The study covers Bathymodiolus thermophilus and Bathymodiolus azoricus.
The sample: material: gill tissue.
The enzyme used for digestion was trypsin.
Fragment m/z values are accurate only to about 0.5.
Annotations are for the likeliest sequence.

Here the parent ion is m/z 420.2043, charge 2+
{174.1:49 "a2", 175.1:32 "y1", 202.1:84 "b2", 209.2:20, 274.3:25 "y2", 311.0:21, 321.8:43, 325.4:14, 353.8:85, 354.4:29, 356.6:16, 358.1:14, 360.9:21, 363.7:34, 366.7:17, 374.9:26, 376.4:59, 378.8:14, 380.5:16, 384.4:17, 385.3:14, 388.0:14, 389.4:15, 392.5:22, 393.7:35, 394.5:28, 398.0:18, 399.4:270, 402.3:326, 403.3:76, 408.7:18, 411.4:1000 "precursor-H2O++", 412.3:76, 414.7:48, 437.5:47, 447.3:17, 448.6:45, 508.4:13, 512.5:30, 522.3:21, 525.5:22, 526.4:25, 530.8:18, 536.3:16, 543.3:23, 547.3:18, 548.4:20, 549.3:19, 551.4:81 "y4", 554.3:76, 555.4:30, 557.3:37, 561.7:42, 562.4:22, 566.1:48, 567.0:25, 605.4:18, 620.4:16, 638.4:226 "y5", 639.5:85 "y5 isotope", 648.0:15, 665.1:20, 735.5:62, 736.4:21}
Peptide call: NSSNYVR
Probability: 0.99
Also possible: none
Modified residues: none; Formula: C34H54N12O13; Error: +0.9 ppm; Matched intensity: 42%; Residues the ladder does not order: N1-S2, N4-Y5